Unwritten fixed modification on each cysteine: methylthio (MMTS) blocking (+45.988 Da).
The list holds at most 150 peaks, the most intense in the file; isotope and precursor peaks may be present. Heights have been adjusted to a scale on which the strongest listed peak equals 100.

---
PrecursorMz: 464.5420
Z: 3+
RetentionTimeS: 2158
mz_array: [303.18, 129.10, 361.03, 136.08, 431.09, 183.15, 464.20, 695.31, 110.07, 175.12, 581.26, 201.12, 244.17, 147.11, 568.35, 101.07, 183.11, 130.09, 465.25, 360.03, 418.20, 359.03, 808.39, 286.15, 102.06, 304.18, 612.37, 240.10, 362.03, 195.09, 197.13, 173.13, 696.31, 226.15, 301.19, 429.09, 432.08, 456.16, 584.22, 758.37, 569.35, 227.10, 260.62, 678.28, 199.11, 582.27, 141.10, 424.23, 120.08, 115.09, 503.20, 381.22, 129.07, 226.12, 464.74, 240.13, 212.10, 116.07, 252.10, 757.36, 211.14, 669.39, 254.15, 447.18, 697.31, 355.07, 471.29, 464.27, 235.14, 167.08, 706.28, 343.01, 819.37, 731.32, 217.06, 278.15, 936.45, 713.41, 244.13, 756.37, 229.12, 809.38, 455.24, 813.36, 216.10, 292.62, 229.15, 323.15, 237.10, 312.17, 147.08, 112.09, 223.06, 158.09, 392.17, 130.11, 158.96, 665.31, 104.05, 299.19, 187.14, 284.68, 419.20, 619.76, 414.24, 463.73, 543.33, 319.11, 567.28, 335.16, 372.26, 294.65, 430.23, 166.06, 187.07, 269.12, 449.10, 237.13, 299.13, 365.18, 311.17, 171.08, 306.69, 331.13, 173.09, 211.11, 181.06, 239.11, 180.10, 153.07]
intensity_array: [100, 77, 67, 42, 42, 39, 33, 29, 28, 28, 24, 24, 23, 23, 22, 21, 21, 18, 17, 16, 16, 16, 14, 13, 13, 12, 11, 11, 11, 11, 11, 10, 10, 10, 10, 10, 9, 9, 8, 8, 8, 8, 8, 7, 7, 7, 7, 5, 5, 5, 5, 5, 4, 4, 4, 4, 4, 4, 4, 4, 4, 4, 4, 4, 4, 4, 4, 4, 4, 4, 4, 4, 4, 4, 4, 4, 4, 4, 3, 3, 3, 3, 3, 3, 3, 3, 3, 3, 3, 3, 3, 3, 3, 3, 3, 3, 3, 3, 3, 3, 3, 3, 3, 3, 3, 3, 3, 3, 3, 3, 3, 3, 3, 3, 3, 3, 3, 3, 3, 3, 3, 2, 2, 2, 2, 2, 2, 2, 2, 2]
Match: M[+15.9949]NGHQLNYDQR
Est. probability: 99%
Mods: oxidation on M1
Chemical formula: C56H86N20O20S
Theoretical neutral mass: 1390.6048 Da
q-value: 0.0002
From protein: Uncharacterized protein YMR160W (YMR160W, Q03823)
Location: 614-624
Organism: Saccharomyces cerevisiae
Order taken from the database: M1-G3
Ions assigned:
175.12 → y1
303.18 → y2
418.20 → y3
581.26 → y4
695.31 → y5
808.39 → y6
936.45 → y7
319.11 → b3
456.16 → b4
584.22 → b5
292.62 → b5^2+
158.09 → y1-NH3
286.15 → y2-NH3
678.28 → y5-NH3
392.17 → b4-CH4SO
696.31 → precursor^2+
323.15 → internal GHQ
101.07 → Q immonium
104.05 → M immonium
110.07 → H immonium
112.09 → R-NH3 immonium
136.08 → Y immonium
304.18 → y2 M+1
419.20 → y3 M+1
582.27 → y4 M+1

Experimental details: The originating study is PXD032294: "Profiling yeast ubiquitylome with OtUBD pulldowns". Source organism: Saccharomyces cerevisiae. The digesting enzyme was trypsin. What were the spectra measured on? Q Exactive.